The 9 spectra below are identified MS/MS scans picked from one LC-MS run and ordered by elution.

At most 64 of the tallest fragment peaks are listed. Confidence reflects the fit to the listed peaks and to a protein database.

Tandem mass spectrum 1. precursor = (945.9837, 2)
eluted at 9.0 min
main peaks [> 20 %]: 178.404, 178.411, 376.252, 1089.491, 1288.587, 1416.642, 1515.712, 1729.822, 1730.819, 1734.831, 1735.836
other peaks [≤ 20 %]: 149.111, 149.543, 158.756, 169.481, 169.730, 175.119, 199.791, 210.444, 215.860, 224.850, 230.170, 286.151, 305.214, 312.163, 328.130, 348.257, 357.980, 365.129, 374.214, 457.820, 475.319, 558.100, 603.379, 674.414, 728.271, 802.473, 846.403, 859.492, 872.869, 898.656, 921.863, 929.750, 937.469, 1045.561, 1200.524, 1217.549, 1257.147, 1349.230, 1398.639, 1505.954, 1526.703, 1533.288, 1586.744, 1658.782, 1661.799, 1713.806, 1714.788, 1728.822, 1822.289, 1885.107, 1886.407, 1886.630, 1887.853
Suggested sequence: [TMTpro]-AVQAQGGESQQEAQR
Certainty: 0.99
What each peak is: {"y1 +R": 175.119, "y3 +AQ": 374.214, "y7": 846.403, "y10 +GGE": 1089.491, "y11 +Q": 1217.549, "y12 +A": 1288.587, "y13 +Q": 1416.642, "y14 +V": 1515.712, "b1 +[TMTpro]-A": 376.252, "b2 +V": 475.319, "b3 +Q": 603.379, "b4 +A": 674.414, "b5 +Q": 802.473, "b6 +G": 859.492, "b8 +GE": 1045.561, "y2-17": 286.151, "y11-17": 1200.524, "y13-18": 1398.639, "a1": 348.257, "precursor-17^2": 937.469, "cleaved tag": 305.214}

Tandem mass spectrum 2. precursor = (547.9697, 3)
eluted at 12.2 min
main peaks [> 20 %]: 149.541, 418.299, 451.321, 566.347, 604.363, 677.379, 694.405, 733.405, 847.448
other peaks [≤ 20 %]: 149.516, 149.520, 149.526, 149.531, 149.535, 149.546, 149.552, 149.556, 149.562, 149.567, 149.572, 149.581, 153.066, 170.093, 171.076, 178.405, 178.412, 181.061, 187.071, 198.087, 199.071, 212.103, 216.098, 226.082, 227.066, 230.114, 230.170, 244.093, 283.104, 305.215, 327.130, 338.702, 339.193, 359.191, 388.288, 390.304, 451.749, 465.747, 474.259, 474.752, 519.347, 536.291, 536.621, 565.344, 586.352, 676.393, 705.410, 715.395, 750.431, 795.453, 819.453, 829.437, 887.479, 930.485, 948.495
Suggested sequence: [TMTpro]-LEGENTQDK[TMTpro]
Certainty: 0.99
What each peak is: {"y1 +K[TMTpro]": 451.321, "y2 +D": 566.347, "y3 +Q": 694.405, "y4 +T": 795.453, "b1 +[TMTpro]-L": 418.299, "b3 +EG": 604.363, "b4 +E": 733.405, "b5 +N": 847.448, "b6 +T": 948.495, "y3-18": 676.393, "y3-17": 677.379, "y3-18^2": 338.702, "y3-17^2": 339.193, "b3-18": 586.352, "b4-18": 715.395, "b5-18": 829.437, "b6-18": 930.485, "a1": 390.304, "a2": 519.347, "a4": 705.410, "a5": 819.453, "internal EG": 187.071, "internal NT-18": 198.087, "internal TQ-18": 212.103, "internal NT": 216.098, "internal EN-18": 226.082, "internal TQ": 230.114, "internal EN": 244.093, "cleaved tag": 305.215}

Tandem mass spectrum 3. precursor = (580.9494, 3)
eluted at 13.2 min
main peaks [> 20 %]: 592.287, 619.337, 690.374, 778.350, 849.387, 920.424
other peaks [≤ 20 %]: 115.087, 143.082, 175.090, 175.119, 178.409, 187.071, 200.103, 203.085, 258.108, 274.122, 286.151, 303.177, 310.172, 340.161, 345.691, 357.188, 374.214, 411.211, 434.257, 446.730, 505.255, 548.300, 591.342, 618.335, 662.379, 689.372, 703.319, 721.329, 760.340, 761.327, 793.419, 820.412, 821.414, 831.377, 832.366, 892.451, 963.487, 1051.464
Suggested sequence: [TMTpro]-EGGAAMAAGESMAQR
Certainty: 0.99
What each peak is: {"y1 +R": 175.119, "y2 +Q": 303.177, "y3 +A": 374.214, "y4 +M": 505.255, "y5 +S": 592.287, "y6 +E": 721.329, "y7 +G": 778.350, "y8 +A": 849.387, "y9 +A": 920.424, "y10 +M": 1051.464, "b1 +[TMTpro]-E": 434.257, "b3 +GG": 548.300, "b4 +A": 619.337, "b5 +A": 690.374, "b6 +M": 821.414, "b7 +A": 892.451, "b8 +A": 963.487, "y2-17": 286.151, "y3-17": 357.188, "y6-18": 703.319, "y7-18": 760.340, "y7-17": 761.327, "y8-18": 831.377, "y8-17": 832.366, "a4": 591.342, "a5": 662.379, "a6": 793.419, "internal AA-28": 115.087, "internal AA": 143.082, "internal AM-28": 175.090, "internal GE": 187.071, "internal AQ": 200.103, "internal AM": 203.085, "internal AGE": 258.108, "internal AAM": 274.122}

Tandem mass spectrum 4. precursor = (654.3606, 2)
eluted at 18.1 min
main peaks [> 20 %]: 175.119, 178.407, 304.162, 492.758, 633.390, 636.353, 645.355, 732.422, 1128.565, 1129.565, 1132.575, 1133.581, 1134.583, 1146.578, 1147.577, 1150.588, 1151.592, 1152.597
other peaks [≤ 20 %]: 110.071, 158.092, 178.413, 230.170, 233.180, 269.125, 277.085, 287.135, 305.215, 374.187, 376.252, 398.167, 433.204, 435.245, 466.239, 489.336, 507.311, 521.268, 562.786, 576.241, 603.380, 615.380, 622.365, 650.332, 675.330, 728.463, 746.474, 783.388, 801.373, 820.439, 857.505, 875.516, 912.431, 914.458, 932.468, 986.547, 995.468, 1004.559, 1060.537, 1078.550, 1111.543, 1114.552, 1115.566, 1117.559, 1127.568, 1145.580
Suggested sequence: [TMTpro]-LSQLEEER
Certainty: 0.98
What each peak is: {"y1 +R": 175.119, "y2 +E": 304.162, "y3 +E": 433.204, "y5 +LE": 675.330, "b3 +[TMTpro]-LSQ": 633.390, "b4 +L": 746.474, "b5 +E": 875.516, "b6 +E": 1004.559, "y1-17": 158.092, "y2-17": 287.135, "b3-18": 615.380, "b4-18": 728.463, "b5-18": 857.505, "b6-18": 986.547, "precursor-18^2": 645.355, "cleaved tag": 305.215}

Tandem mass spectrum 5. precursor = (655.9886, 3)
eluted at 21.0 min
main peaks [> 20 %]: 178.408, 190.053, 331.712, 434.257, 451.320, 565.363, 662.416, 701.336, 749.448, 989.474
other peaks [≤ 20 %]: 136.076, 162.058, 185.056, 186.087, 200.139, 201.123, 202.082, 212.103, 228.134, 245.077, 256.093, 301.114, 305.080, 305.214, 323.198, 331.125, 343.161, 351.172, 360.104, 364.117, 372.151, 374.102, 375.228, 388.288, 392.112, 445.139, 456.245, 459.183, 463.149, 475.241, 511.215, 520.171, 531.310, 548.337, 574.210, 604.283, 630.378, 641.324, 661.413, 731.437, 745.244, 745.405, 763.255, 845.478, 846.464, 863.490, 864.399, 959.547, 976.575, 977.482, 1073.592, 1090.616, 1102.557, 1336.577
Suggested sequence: [TMTpro]-EPVDEDLYPEHYR
Certainty: 0.99
What each peak is: {"y3 +HYR": 475.241, "y4 +E": 604.283, "y5 +P": 701.336, "y5^2": 351.172, "y6 +Y": 864.399, "y7 +L": 977.482, "y10 +DED": 1336.577, "b1 +[TMTpro]-E": 434.257, "b2 +P": 531.310, "b3 +V": 630.378, "b4 +D": 745.405, "b6 +ED": 989.474, "b7 +L": 1102.557, "internal DED": 360.104, "imm. Y": 136.076, "cleaved tag": 305.214}

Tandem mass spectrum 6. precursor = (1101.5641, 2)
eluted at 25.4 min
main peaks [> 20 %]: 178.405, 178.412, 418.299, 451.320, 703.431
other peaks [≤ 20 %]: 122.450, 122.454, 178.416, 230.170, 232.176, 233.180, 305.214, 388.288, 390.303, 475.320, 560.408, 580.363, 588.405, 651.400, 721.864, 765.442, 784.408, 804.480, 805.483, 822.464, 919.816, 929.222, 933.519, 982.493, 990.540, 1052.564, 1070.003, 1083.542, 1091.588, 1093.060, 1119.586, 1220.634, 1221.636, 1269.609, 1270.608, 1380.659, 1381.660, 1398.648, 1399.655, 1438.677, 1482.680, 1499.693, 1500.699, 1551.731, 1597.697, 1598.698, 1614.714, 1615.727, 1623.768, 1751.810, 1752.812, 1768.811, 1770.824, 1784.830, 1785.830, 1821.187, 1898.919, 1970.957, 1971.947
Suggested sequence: [TMTpro]-IGLDTEGETC[Carbamidomethyl]GNAEK[TMTpro]
Certainty: 0.99
What each peak is: {"y1 +K[TMTpro]": 451.320, "y2 +E": 580.363, "y3 +A": 651.400, "y4 +N": 765.442, "y5 +G": 822.464, "y6 +C[Carbamidomethyl]": 982.493, "y7 +T": 1083.542, "y9 +GE": 1269.609, "y10 +E": 1398.648, "y11 +T": 1499.693, "y12 +D": 1614.714, "y14 +GL": 1784.830, "b1 +[TMTpro]-I": 418.299, "b2 +G": 475.320, "b3 +L": 588.405, "b4 +D": 703.431, "b5 +T": 804.480, "b6 +E": 933.519, "b7 +G": 990.540, "b8 +E": 1119.586, "b9 +T": 1220.634, "b10 +C[Carbamidomethyl]": 1380.659, "b12 +GN": 1551.731, "b14 +AE": 1751.810, "y11-17": 1482.680, "y12-17": 1597.697, "a1": 390.303, "a3": 560.408, "a8": 1091.588, "precursor-17^2": 1093.060, "cleaved tag": 305.214, "b9+i": 1221.636, "y9+i": 1270.608, "y10+i": 1399.655, "y11+i": 1500.699, "y12-17+i": 1598.698, "b14+i": 1752.812}

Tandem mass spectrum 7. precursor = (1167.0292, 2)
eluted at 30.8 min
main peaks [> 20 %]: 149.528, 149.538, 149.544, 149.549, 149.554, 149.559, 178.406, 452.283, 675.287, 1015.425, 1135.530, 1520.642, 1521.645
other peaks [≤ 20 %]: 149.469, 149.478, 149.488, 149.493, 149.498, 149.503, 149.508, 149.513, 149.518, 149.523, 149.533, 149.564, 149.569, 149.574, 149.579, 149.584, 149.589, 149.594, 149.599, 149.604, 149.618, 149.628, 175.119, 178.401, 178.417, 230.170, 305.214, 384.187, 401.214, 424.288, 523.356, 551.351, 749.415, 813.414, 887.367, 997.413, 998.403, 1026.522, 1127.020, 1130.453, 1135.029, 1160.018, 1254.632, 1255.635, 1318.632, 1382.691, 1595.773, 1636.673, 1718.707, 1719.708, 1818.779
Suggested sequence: [TMTpro]-FVM[Oxidation]DGGYLDQPDNC[Carbamidomethyl]PER
Certainty: 0.99
What each peak is: {"y1 +R": 175.119, "y3 +PE": 401.214, "y5 +NC[Carbamidomethyl]": 675.287, "y7 +PD": 887.367, "y8 +Q": 1015.425, "y9 +D": 1130.453, "y13": 1520.642, "b1 +[TMTpro]-F": 452.283, "b2 +V": 551.351, "b4 +M[Oxidation]D": 813.414, "b9": 1318.632, "y3-17": 384.187, "y8-18": 997.413, "y8-17": 998.403, "y15-64": 1718.707, "b4-64": 749.415, "b7-64": 1026.522, "b9-64": 1254.632, "b10-64": 1382.691, "a1": 424.288, "a2": 523.356, "precursor-64^2": 1135.029, "cleaved tag": 305.214, "b9-64+i": 1255.635, "y13+i": 1521.645, "y15-64+i": 1719.708}

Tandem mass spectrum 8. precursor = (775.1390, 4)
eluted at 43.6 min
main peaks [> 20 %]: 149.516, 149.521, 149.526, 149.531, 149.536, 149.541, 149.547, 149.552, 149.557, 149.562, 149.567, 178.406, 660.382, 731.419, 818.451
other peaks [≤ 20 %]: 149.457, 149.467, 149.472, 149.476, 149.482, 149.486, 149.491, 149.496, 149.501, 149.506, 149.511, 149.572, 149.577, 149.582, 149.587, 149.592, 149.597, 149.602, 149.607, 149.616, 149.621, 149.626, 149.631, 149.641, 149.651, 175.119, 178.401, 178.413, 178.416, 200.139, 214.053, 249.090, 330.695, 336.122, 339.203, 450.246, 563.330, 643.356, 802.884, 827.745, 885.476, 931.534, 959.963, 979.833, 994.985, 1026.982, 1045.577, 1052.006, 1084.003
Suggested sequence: [TMTpro]-TM[Oxidation]SIVSYNHLGNNDGENLSAPLQFR
Certainty: 0.90
What each peak is: {"y1 +R": 175.119, "y3 +QF": 450.246, "y4 +L": 563.330, "y5 +P": 660.382, "y5^2": 330.695, "y6 +A": 731.419, "y7 +S": 818.451, "y8 +L": 931.534, "y9 +N": 1045.577, "b16^2": 1026.982, "b17^2 +N": 1084.003, "y5-17": 643.356, "internal PLQ": 339.203}

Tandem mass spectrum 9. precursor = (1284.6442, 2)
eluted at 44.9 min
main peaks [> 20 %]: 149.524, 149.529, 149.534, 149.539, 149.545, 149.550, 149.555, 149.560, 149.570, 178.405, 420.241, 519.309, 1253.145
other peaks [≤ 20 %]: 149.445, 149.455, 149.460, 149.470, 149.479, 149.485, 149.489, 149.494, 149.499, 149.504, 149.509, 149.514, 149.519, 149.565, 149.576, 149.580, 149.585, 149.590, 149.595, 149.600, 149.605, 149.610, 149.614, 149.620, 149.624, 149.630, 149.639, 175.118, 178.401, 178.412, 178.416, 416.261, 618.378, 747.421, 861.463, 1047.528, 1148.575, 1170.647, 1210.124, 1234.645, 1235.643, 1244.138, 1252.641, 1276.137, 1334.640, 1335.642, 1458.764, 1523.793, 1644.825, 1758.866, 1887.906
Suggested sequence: [TMTpro]-DVVENGETADQTLSLM[Oxidation]EQLR
Certainty: 0.90
What each peak is: {"y1 +R": 175.118, "y3 +QL": 416.261, "y10": 1234.645, "b1 +[TMTpro]-D": 420.241, "b2 +V": 519.309, "b3 +V": 618.378, "b4 +E": 747.421, "b5 +N": 861.463, "b7 +GE": 1047.528, "b8 +T": 1148.575, "b10 +AD": 1334.640, "y10-64": 1170.647, "precursor-64^2": 1252.641, "precursor-17^2": 1276.137, "b10+i": 1335.642}

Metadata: The biological source of the sample is Homo sapiens. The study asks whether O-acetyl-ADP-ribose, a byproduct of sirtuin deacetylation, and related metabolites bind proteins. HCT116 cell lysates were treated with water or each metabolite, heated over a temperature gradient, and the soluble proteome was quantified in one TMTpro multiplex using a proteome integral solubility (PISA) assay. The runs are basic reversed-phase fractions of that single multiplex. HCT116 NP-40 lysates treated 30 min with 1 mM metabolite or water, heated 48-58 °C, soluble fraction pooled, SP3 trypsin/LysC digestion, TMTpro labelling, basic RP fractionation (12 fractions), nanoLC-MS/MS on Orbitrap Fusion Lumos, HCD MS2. The proteins were cleaved with trypsin. Instrument: Orbitrap Fusion Lumos (fragmentation by HCD).